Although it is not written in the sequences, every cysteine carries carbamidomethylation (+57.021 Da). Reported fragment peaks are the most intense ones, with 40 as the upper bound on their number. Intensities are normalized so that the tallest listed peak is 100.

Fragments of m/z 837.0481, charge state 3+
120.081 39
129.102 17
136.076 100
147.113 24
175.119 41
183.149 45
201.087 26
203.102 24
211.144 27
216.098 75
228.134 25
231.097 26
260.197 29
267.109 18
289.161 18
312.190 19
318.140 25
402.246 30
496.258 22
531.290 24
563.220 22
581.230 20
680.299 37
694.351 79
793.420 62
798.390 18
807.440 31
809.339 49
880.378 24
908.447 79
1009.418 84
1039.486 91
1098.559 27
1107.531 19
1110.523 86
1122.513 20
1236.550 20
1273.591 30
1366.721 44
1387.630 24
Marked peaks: immonium Y = 136.076, y(1) = 175.119, int. EA = 201.087, int. QV = 228.134, b(2) = 267.109, y(2) = 289.161, y(3) = 402.246, y(4) = 531.290, b(5)-H2O = 563.220, b(5) = 581.230, b(6) = 680.299, y(5) = 694.351, y(6) = 793.420, b(7) = 809.339, b(8) = 880.378, y(7) = 908.447, b(9) = 1009.418, y(8) = 1039.486, y(9) = 1110.523, b(10) = 1122.513, b(11) = 1236.550, y(10) = 1273.591, y(11) = 1387.630
Possible identities:
#1 EHADQVEAELNYAMDVYELNR 99%
Mods: none; Chemical formula: C107H161N29O39S; Calculated monoisotopic mass: 2508.1227 Da; Mass error: -0.1 ppm; Matched intensity: 66%; Bond coverage: 17 of 20; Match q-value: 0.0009; Order not shown by the fragments: E1-H2, A3-Q5

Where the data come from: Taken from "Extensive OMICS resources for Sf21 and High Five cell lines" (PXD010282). Species listed for the study: Spodoptera frugiperda and Trichoplusia ni. Experimental condition: strain: Sf21; material: cells; extract: tryptic peptides, high pH reversed-phase prefractionated; method: MaxQuant Andromeda peak list, HCD FTMS. enzyme=trypsin. Processing: isotope clusters collapsed and converted to charge 1; other peaks left as measured.